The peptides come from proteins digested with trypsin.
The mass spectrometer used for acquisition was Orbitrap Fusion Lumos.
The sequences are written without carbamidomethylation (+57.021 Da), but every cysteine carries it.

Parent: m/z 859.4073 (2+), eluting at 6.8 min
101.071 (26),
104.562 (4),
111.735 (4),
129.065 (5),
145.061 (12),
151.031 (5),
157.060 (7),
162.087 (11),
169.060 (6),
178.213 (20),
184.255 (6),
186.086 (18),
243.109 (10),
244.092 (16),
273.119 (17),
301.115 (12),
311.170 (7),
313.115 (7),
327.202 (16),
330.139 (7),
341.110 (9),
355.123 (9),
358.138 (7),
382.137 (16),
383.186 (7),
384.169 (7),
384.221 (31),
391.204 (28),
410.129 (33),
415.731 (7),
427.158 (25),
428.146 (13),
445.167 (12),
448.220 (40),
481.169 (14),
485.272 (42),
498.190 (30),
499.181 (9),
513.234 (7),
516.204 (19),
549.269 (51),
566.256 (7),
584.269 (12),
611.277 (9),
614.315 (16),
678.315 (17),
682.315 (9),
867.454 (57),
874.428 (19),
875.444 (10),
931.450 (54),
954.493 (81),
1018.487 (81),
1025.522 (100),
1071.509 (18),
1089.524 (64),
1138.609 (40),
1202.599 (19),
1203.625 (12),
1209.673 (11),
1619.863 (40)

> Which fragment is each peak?
391.204 y3
448.220 y4
549.269 y5
678.315 y6
874.428 y8
931.450 y9
1018.487 y10
1089.524 y11
1202.599 y12
145.061 b2
273.119 b3
330.139 b4
445.167 b5
516.204 b6
327.202 y3-CH4SO
384.221 y4-CH4SO
485.272 y5-CH4SO
614.315 y6-CH4SO
867.454 y9-CH4SO
954.493 y10-CH4SO
1025.522 y11-CH4SO
1071.509 y11-H2O
1138.609 y12-CH4SO
313.115 b4-NH3
427.158 b5-H2O
428.146 b5-NH3
498.190 b6-H2O
499.181 b6-NH3
611.277 b7-H2O
682.315 b8-H2O
186.086 GQ internal
243.109 GQG internal
244.092 GDA internal
301.115 QGD internal
358.138 GQGD internal
101.071 imm(Q)

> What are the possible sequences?
SGQGDALASGPVETGPM[+15.9949]K
Reliability: very strong, 99%

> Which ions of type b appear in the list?
b2, b3, b4, b5 and b6.

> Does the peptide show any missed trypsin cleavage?
No site was missed.

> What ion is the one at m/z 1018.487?
The ion y10 accounts for m/z 1018.487: the last 10 residues (SGPVETGPMK), charge 1+.

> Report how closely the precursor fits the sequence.
The mass error is +0.7 ppm, as the calculated m/z is 859.4067.